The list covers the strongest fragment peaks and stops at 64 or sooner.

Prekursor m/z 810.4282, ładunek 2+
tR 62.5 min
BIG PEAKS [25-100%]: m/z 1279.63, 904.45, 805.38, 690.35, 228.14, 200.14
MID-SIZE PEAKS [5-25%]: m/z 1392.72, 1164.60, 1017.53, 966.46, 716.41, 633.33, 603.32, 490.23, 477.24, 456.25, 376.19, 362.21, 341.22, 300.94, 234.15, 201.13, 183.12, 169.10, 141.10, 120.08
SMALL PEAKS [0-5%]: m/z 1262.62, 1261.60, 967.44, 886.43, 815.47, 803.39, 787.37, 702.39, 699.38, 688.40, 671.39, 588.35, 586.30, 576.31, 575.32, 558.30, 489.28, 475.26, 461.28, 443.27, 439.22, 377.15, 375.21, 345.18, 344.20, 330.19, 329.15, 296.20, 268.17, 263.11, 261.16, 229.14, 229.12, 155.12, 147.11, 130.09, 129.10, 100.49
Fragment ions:
120.08,imm(F)
129.10,y1-H2O
130.09,y1-NH3
147.11,y1
200.14,a2
228.14,b2
234.15,y2
261.16,int FL
263.11,int DF
329.15,int VDGG
341.22,b3
344.20,y3-H2O
345.18,y3-NH3
362.21,y3
376.19,int IDF
439.22,b4-NH3
456.25,b4
477.24,y4
489.28,int IIDF
558.30,y5-H2O
575.32,a5
576.31,y5
586.30,b5-NH3
603.32,b5
633.33,y6
690.35,y7
699.38,b6-NH3
716.41,b6
787.37,y8-H2O
805.38,y8
815.47,b7
904.45,y9
1017.53,y10
1164.60,y11
1262.62,y12-NH3
1279.63,y12
1392.72,y13
Potential peptides: {"NIIDFLVDGGVDQSK": "confident, 99%"}
Formula: C71H114N18O25
Calculated mass: 1618.8203 Da
Error: +13.3 ppm
Intensity explained: 84%
Order not shown by the fragments: N1-I2

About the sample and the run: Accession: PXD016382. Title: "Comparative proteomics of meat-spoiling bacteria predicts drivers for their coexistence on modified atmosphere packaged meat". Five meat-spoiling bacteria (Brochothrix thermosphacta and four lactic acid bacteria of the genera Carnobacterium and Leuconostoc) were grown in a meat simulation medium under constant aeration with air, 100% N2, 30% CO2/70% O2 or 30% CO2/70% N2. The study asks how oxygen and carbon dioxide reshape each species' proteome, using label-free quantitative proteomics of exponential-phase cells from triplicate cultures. Sample conditions: material: bacterial cells; medium: meat simulation medium; time: exponential growth phase. Peptides were produced with trypsin as the protease. The instrument was Q Exactive HF-X, and the fragmentation method was HCD.